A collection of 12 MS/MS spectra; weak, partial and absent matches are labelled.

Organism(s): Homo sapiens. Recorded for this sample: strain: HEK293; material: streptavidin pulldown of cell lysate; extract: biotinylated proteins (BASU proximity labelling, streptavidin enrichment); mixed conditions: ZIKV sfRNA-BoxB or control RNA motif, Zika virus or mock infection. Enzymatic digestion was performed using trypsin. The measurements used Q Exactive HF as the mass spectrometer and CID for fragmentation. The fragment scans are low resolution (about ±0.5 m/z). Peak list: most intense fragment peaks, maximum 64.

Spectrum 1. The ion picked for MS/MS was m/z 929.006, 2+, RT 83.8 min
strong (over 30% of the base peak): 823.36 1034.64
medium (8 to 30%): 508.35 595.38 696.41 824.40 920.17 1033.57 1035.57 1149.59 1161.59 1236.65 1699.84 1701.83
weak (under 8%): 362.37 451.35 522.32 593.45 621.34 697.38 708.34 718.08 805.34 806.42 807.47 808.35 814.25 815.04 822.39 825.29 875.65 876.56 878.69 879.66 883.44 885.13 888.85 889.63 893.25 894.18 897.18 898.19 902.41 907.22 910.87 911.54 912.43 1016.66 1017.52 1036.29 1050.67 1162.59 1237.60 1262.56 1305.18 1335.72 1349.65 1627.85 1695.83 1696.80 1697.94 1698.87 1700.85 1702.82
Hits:
1. (tmtpro)-GC(cam)VSDPLQTSGK(tmtpro) (0.99)
Interpreted peaks: b1 (362.37) | y1 (451.35) | y2 (508.35) | b2 (522.32) | a3 (593.45) | y3 (595.38) | b3 (621.34) | y4 (696.41) | y4 iso1 (697.38) | b4 (708.34) | b5-H2O (805.34) | y5-NH3 (807.47) | y5-NH3 iso1 (808.35) | b5 (823.36) | b6-H2O (902.41) | precursor-H2O++ (920.17) | y7-H2O (1016.66) | b7 (1033.57) | y7 (1034.64) | y7 iso1 (1035.57) | y8 (1149.59) | b8 (1161.59) | b8 iso1 (1162.59) | y9 (1236.65) | y9 iso1 (1237.60) | b9 (1262.56) | y10 (1335.72) | b10 (1349.65)

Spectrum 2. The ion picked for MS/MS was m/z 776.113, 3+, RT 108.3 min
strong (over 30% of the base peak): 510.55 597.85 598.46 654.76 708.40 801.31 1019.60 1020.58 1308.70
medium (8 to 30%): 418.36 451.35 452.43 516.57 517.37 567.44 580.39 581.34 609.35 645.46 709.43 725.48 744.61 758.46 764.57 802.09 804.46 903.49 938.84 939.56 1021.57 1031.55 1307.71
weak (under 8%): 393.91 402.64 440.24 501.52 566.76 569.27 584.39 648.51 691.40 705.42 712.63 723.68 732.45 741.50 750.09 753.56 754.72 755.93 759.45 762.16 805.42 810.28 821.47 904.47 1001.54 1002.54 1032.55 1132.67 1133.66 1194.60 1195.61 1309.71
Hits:
1. (tmtpro)-QNGTVVQYLPTLQEK(tmtpro) (0.99)
Interpreted peaks: y1 (451.35) | y6++ (510.55) | b7++ (516.57) | y7++ (566.76) | y2 (580.39) | y2 iso1 (581.34) | b8++ (597.85) | b9-H2O++ (645.46) | y8++ (648.51) | b9++ (654.76) | y3-NH3 (691.40) | b4 (705.42) | y3 (708.40) | y3 iso1 (709.43) | y9++ (712.63) | b11-H2O++ (744.61) | y10++ (762.16) | b5 (804.46) | b5 iso1 (805.42) | y4 (821.47) | b6 (903.49) | b14++ or y14-H2O++ (938.84) | y6-H2O (1001.54) | y6-NH3 (1002.54) | y6 (1019.60) | y6 iso1 (1020.58) | b7 (1031.55) | b7 iso1 (1032.55) | y7 (1132.67) | b8 (1194.60) | b9 (1307.71)

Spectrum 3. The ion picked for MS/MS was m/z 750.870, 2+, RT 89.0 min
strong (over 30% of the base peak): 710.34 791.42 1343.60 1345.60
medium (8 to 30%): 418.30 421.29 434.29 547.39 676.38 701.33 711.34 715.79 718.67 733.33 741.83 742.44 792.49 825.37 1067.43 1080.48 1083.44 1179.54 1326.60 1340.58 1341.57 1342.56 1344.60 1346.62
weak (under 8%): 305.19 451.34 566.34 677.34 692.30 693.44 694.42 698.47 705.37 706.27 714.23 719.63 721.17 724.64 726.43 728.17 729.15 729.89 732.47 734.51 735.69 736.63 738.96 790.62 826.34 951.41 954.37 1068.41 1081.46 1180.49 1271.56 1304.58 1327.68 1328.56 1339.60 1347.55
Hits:
1. (tmtpro)-ELEDC(cam)EVFR (0.99)
Interpreted peaks: y2-NH3 (305.19) | y3 (421.29) | b1 (434.29) | b2 (547.39) | b3 (676.38) | b3 iso1 (677.34) | y5-H2O (692.30) | y5 (710.34) | y5 iso1 (711.34) | precursor-H2O++ (741.83) | b4 (791.42) | b4 iso1 (792.49) | y6 (825.37) | y6 iso1 (826.34) | b5 (951.41) | y7 (954.37) | y8 (1067.43) | y8 iso1 (1068.41) | b6 (1080.48) | b6 iso1 (1081.46) | b7 (1179.54) | b7 iso1 (1180.49) | b8 (1326.60) | b8 iso1 (1327.68)

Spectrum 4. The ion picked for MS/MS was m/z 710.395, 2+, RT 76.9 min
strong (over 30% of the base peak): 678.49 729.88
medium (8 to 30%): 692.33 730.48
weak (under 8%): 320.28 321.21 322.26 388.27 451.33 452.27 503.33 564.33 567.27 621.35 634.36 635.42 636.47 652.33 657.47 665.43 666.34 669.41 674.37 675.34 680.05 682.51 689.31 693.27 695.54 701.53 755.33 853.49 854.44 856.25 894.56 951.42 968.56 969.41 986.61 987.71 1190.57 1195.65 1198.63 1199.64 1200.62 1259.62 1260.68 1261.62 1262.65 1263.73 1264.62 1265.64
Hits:
1. (tmtpro)-M(ox)DGMTIK(tmtpro) (0.75)
2. (tmtpro)-M(ox)DMGTIK(tmtpro) (0.10)
Different peptides fit this precursor.
Interpreted peaks, taking the likeliest candidate: y1 (451.33) | b2 (567.27) | y3 (665.43) | y3 iso1 (666.34) | precursor-H2O++ (701.53) | b4 (755.33) | y5 (853.49) | y5 iso1 (854.44) | y6 (968.56) | b6 (969.41)

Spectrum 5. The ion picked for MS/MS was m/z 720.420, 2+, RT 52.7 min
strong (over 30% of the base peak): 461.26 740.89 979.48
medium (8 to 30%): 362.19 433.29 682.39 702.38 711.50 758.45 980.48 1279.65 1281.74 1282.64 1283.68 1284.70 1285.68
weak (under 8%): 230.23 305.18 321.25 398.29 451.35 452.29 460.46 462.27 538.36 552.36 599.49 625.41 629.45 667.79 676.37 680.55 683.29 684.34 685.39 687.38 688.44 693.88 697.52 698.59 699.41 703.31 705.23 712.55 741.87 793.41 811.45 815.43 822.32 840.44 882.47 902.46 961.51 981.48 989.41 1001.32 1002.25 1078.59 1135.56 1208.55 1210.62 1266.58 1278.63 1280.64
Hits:
1. (tmtpro)-GVPAEGSSK(tmtpro) (0.99)
Interpreted peaks: b1 (362.19) | a2 or y1-H2O (433.29) | y1 (451.35) | y1 iso1 (452.29) | b2 (461.26) | b2 iso1 (462.27) | y2 (538.36) | y3 (625.41) | b4 (629.45) | y4 (682.39) | y4 iso1 (683.29) | precursor-H2O++ (711.50) | b5 (758.45) | y5-H2O (793.41) | y5 (811.45) | b6 (815.43) | y6 (882.47) | b7 (902.46) | y7 (979.48) | y7 iso1 (980.48) | b8 (989.41) | y8 (1078.59)

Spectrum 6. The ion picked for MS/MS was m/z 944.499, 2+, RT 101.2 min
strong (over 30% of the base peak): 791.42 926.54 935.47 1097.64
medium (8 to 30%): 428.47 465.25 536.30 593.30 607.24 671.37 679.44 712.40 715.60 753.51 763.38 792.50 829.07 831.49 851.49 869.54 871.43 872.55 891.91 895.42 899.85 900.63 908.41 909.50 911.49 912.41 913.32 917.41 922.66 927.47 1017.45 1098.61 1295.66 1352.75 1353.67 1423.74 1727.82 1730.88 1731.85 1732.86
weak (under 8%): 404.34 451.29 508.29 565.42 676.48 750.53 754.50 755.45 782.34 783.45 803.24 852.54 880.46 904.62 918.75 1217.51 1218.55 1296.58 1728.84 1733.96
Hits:
1. (tmtpro)-C(cam)AGPTPEAELQALAR (0.90)
Interpreted peaks: b1 (465.25) | a2 (508.29) | b2 (536.30) | a3 (565.42) | b3 (593.30) | y6 (671.37) | y14++ (712.40) | a5 (763.38) | y7-H2O (782.34) | b5 (791.42) | b5 iso1 (792.50) | y8 (871.43) | y8 iso1 (872.55) | precursor-H2O++ (935.47) | b7 (1017.45) | y10 (1097.64) | y10 iso1 (1098.61) | b9 (1217.51) | y12 (1295.66) | y12 iso1 (1296.58) | y13 (1352.75) | y13 iso1 (1353.67) | y14 (1423.74)

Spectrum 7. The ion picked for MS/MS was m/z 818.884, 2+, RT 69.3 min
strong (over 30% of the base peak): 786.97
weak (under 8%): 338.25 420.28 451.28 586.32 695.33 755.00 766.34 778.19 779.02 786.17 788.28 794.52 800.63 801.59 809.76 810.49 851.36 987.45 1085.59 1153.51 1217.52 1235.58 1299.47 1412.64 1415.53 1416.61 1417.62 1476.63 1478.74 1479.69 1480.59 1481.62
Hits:
1. (tmtpro)-DFQYEAM(ox)QER (0.90)
Interpreted peaks: b1 (420.28) | b3 (695.33) | precursor-H2O++ (809.76) | b5 (987.45)

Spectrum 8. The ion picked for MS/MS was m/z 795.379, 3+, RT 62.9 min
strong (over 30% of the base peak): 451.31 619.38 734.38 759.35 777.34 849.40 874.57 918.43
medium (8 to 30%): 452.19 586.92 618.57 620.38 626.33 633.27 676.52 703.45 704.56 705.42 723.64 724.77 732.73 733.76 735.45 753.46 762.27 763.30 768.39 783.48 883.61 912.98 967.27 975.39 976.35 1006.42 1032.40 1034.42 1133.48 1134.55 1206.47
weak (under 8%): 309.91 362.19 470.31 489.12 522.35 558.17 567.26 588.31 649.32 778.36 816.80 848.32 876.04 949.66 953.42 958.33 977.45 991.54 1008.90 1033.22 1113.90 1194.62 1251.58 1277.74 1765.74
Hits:
1. (tmtpro)-GPEDSGAGGTGC(cam)GGADDPAK(tmtpro) (0.99)
Interpreted peaks: b1 (362.19) | y1 (451.31) | y1 iso1 (452.19) | y7++ (489.12) | y2 (522.35) | b10-H2O++ (558.17) | b10++ (567.26) | b11-H2O++ (586.92) | b3 (588.31) | y3 (619.38) | y3 iso1 (620.38) | y10++ (626.33) | b4 (703.45) | y12++ (705.42) | b14++ (732.73) | y13++ (733.76) | y4 (734.38) | y4 iso1 (735.45) | b15-H2O++ (759.35) | a5 (762.27) | b15++ (768.39) | b16-H2O++ (816.80) | y5 (849.40) | b17-H2O++ (874.57) | b17++ (883.61) | b7 (918.43) | b19++ (967.27) | b8 (975.39) | b8 iso1 (976.35) | b9 (1032.40) | b9 iso1 (1033.22) | y8 (1034.42) | b10 (1133.48) | b10 iso1 (1134.55) | y9 (1194.62) | y10 (1251.58) | b17 (1765.74)

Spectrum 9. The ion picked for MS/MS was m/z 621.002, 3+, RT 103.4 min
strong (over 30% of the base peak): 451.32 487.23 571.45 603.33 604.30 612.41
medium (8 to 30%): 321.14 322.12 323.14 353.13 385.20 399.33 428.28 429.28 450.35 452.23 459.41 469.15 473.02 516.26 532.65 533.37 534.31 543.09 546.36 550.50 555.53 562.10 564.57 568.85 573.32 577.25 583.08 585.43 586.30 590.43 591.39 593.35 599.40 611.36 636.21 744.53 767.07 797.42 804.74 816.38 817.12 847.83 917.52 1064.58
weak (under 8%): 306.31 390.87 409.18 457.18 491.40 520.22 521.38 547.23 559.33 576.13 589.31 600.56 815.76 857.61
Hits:
1. (tmtpro)-NLQQEFWC(cam)K(tmtpro) (0.90)
Interpreted peaks: y2++ (306.31) | y3++ (399.33) | y1 (451.32) | y1 iso1 (452.23) | b5++ (459.41) | y4++ (473.02) | y2-H2O (593.35) | y2 (611.36) | y3 (797.42) | b5 (917.52) | b6 (1064.58)

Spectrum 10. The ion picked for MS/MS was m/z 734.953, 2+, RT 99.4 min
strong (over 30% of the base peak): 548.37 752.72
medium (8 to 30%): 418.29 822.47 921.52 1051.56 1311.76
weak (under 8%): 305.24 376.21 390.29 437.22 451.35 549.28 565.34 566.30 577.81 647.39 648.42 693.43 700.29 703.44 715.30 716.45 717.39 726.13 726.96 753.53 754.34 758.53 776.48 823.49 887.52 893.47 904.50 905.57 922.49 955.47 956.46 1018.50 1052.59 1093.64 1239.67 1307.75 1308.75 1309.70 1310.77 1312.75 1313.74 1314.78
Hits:
1. (tmtpro)-LFQEVPK(tmtpro) (0.99)
Interpreted peaks: a1 (390.29) | b1 (418.29) | y1 (451.35) | y2 (548.37) | y2 iso1 (549.28) | b2 (565.34) | b2 iso1 (566.30) | y3 (647.39) | y3 iso1 (648.42) | b3 (693.43) | precursor-H2O++ (726.13) | y4 (776.48) | b4 (822.47) | b4 iso1 (823.49) | a5 (893.47) | b5 (921.52) | b5 iso1 (922.49) | y6 (1051.56) | y6 iso1 (1052.59)

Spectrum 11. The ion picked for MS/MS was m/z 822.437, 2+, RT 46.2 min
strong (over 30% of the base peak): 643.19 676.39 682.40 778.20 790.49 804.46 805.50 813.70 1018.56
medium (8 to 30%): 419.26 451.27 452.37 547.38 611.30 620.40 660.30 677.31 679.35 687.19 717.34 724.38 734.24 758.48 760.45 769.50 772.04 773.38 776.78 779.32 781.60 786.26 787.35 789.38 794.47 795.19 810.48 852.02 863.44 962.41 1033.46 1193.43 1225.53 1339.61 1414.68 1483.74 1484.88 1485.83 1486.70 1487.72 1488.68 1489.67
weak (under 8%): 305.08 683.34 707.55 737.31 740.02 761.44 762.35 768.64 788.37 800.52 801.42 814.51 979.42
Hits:
1. (tmtpro)-NSNNEVAC(cam)K(tmtpro) (0.99)
Interpreted peaks: b1 (419.26) | y1 (451.27) | y2 (611.30) | b3 (620.40) | y3 (682.40) | y3 iso1 (683.34) | b4-NH3 (717.34) | b4 (734.24) | precursor-H2O++ (813.70) | b5 (863.44) | b6 (962.41) | b7 (1033.46) | b8 (1193.43) | y8 (1225.53)

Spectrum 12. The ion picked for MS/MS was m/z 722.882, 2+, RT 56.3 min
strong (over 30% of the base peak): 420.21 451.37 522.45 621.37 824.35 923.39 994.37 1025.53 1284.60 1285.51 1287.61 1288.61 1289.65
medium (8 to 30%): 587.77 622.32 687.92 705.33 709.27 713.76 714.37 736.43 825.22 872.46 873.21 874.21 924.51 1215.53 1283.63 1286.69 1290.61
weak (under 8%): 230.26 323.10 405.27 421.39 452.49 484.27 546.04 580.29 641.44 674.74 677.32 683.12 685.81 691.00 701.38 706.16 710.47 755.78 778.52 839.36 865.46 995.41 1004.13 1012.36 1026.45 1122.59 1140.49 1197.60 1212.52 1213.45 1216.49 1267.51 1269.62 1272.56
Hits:
1. (tmtpro)-DC(cam)EDVAK(tmtpro) (0.99)
Interpreted peaks: b1 (420.21) | b1 iso1 (421.39) | y1 (451.37) | y1 iso1 (452.49) | y2 (522.45) | b2 (580.29) | y3 (621.37) | y3 iso1 (622.32) | b3 (709.27) | b3 iso1 (710.47) | precursor-H2O++ (713.76) | y4 (736.43) | b4 (824.35) | b4 iso1 (825.22) | y5 (865.46) | b5 (923.39) | b5 iso1 (924.51) | b6 (994.37) | b6 iso1 (995.41) | y6 (1025.53) | y6 iso1 (1026.45)